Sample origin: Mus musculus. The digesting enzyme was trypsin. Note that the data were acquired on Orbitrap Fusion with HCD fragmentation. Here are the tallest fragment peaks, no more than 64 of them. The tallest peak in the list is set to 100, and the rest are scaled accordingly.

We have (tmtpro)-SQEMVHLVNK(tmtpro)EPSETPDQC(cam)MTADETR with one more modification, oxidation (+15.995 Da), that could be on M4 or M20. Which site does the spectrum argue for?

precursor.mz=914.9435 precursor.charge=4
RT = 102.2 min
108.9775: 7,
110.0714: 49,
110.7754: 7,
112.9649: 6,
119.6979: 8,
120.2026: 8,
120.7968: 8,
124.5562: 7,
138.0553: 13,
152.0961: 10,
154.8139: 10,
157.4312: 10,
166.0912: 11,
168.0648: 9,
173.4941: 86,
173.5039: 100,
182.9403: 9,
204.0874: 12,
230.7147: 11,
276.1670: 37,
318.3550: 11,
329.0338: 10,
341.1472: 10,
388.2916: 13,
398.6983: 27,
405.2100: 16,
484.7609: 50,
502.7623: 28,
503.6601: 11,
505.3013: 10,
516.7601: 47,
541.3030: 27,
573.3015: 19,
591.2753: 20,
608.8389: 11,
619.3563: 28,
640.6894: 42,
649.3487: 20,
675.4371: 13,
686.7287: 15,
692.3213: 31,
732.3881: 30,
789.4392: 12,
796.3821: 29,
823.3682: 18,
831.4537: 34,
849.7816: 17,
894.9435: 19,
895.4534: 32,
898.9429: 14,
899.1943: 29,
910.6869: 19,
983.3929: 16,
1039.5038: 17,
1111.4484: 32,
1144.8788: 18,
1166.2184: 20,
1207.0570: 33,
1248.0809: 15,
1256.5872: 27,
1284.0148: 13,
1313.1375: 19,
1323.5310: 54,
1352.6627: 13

Ion(s) b6^2 at 516.7601, b11^3 at 640.6894 and y11 at 1323.5310: match for M4, no match for M20. Site assignment: M4 ((tmtpro)-SQEM(ox)VHLVNK(tmtpro)EPSETPDQC(cam)MTADETR).

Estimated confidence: 99%
Explained peaks:
m/z 1323.5310: y11
m/z 110.0714: immonium H
m/z 516.7601: b6^2
m/z 640.6894: b11^3
m/z 276.1670: y2
m/z 831.4537: b5-CH4SO
m/z 1207.0570: y18^2
m/z 895.4534: b5
m/z 1111.4484: y9
m/z 692.3213: y6
m/z 732.3881: b4-CH4SO
m/z 899.1943: p-CH4SO^4 isotope
m/z 796.3821: b4
m/z 1256.5872: y19^2
m/z 649.3487: b3
m/z 591.2753: y5
m/z 910.6869: p-NH3^4
m/z 573.3015: b7^2
m/z 1313.1375: y20^2
m/z 823.3682: y7
m/z 983.3929: y8
m/z 405.2100: y3
m/z 1248.0809: y19-NH3^2
m/z 898.9429: p-CH4SO^4
m/z 341.1472: internal PDQ